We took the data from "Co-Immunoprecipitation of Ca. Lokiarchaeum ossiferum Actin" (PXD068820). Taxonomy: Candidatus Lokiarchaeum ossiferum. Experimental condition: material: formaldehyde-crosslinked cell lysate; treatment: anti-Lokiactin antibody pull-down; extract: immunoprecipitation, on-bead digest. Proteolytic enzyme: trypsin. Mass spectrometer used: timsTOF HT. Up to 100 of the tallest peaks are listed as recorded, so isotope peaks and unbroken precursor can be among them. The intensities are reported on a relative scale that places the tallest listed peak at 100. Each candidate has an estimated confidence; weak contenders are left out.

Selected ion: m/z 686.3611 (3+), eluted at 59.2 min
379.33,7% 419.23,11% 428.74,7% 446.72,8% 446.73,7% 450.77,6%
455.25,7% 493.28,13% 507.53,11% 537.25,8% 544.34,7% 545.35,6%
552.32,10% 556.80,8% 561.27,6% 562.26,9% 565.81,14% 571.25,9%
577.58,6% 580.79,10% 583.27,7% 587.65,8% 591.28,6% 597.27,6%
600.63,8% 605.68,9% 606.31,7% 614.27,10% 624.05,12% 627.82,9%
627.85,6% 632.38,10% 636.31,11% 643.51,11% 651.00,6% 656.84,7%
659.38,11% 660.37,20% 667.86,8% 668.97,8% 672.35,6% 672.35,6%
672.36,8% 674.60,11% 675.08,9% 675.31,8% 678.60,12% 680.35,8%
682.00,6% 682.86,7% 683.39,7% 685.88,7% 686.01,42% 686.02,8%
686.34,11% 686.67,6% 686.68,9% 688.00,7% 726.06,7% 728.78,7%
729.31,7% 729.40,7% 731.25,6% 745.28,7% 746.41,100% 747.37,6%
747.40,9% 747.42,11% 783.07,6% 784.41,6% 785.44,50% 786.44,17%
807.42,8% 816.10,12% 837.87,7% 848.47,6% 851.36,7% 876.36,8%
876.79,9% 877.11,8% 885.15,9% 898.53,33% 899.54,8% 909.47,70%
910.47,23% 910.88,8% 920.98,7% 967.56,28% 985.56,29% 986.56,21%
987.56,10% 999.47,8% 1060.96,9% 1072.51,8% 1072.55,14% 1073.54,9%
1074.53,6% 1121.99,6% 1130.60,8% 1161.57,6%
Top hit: AKTEELLLSYYSDLVNAK
How sure: 99%
Not ruled out: n/a
Mods: none | Chemical formula: C93H149N21O31 | Monoisotopic mass: 2056.0728 Da | Mass error: -5.5 ppm | Bonds covered: 8 of 17 | Taxon: Candidatus Lokiarchaeum | Measured neutral mass: 2056.061 Da
Ions assigned: {"544.34": "y(5)", "659.38": "y(6)", "746.41": "y(7)", "909.47": "y(8)", "455.25": "y(8)^2", "1072.55": "y(9)", "672.35": "b(6)", "785.44": "b(7)", "898.53": "b(8)", "985.56": "b(9)", "493.28": "b(9)^2", "446.72": "y(8)-NH3^2", "627.82": "y(11)-H2O^2", "920.98": "y(16)-NH3^2", "967.56": "b(9)-H2O", "1130.60": "b(10)-H2O", "565.81": "b(10)-H2O^2", "680.35": "p-H2O^3", "747.40": "y(7)+i", "747.42": "y(7)+i", "786.44": "b(7)+i", "899.54": "b(8)+i", "910.47": "y(8)+i", "986.56": "b(9)+i", "987.56": "b(9)+2i", "1073.54": "y(9)+i"}